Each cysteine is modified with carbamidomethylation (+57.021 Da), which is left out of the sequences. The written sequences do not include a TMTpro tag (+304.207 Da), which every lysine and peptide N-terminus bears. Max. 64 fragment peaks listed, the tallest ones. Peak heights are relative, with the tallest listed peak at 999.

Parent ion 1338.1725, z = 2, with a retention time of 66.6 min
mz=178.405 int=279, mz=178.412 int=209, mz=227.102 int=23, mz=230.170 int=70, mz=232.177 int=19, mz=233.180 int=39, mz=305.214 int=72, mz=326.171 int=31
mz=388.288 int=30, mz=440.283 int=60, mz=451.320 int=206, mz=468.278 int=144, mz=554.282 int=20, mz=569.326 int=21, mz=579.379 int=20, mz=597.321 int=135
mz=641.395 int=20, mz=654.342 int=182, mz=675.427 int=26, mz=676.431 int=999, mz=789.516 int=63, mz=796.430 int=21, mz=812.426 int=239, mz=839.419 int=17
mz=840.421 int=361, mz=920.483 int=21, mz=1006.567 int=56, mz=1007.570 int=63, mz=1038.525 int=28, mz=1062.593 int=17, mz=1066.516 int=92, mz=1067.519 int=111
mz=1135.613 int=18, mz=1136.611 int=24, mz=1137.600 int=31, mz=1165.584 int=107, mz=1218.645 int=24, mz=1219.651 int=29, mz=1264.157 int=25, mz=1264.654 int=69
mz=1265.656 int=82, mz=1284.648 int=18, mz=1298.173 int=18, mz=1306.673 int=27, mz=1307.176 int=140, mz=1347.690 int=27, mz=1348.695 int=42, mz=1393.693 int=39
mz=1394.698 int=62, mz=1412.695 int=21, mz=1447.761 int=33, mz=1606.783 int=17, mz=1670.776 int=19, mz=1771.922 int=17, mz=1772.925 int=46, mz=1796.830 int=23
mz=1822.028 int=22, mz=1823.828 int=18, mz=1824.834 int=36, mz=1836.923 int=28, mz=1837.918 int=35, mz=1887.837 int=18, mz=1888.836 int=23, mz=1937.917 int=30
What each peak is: PE internal (227.102), intact tag (305.214), PEV internal (326.171), a_1 (440.283), y_1 (451.320), b_1 (468.278), PEVVE internal (554.282), a_2 (569.326), y_2 (579.379), b_2 (597.321), b_3 (654.342), y_3 (676.431), y_4 (789.516), a_4 (812.426), b_4 (840.421), y_6 (1006.567), y_6 13C (1007.570), a_6 (1038.525), b_6 (1066.516), b_6 13C (1067.519), y_7 (1135.613), y_7 13C (1136.611), b_7 (1165.584), y_8-CH4SO (1218.645), y_8-CH4SO 13C (1219.651), b_8 (1264.654), b_8 13C (1265.656), y_9-CH4SO (1347.690), y_9-CH4SO 13C (1348.695), b_9 (1393.693), b_9 13C (1394.698), y_13-CH4SO (1771.922)
Candidates, best first:
#1 YEGWPEVVEM(ox)EGCIPQK (99%)
Molecular formula: C107[13C]14H185N23[15N]4O36S2
Bonds covered: 14 of 16
Source protein: Protein FAM3C (FAM3C, Q92520)
Observed mass: 2674.330 Da

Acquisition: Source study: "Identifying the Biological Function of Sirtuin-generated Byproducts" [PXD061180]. The biological source of the sample is Homo sapiens. Conditions of this sample: strain: HCT116; material: cell lysate; extract: soluble fraction after 48-58 °C heat gradient; multiplexed treatments: water control, O-acetyl-ADP-ribose, ADP-ribose, nicotinamide, NAD, AMP (1 mM each). Digestion: trypsin. Fragmentation by HCD; spectra measured on Orbitrap Fusion Lumos.